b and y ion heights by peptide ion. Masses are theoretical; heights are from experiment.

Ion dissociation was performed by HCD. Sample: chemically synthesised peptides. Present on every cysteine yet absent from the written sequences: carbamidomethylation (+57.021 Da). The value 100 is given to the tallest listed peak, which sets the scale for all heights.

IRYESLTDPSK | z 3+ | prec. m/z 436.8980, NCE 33
147.113 (I=15) y1
166.102 (I=1) y3++
223.616 (I=1) y4++
234.145 (I=22) y2
270.192 (I=12) b2
274.140 (I=2) y5++
325.169 (I=1) b5++
331.198 (I=100) y3
432.235 (I=1) b7++
433.256 (I=4) b3
446.225 (I=11) y4
547.272 (I=31) y5
562.298 (I=25) b4
598.301 (I=1) y10++
649.330 (I=48) b5
660.356 (I=5) y6
747.388 (I=2) y7
762.414 (I=9) b6

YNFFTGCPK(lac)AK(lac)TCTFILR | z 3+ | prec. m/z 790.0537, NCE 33
175.119 (I=65) y1
278.114 (I=100) b2
288.203 (I=36) y2
401.287 (I=16) y3
425.182 (I=30) b3
548.355 (I=28) y4
649.403 (I=43) y5

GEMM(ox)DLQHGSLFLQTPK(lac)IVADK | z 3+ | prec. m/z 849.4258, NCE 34
147.113 (I=25) y1
187.071 (I=20) b2
262.140 (I=16) y2
318.112 (I=10) b3
333.177 (I=27) y3
421.753 (I=28) y7++
432.245 (I=38) y4
472.277 (I=4) y8++
545.329 (I=29) y5
608.260 (I=4) b11++
681.794 (I=5) b12++
745.445 (I=11) y6
842.498 (I=100) y7
852.890 (I=6) b15++
943.546 (I=48) y8
958.376 (I=9) b8
1015.397 (I=6) b9
1071.604 (I=21) y9
1102.429 (I=14) b10
1184.688 (I=15) y10
1215.513 (I=22) b11
1331.757 (I=4) y11
1362.582 (I=18) b12
1475.666 (I=6) b13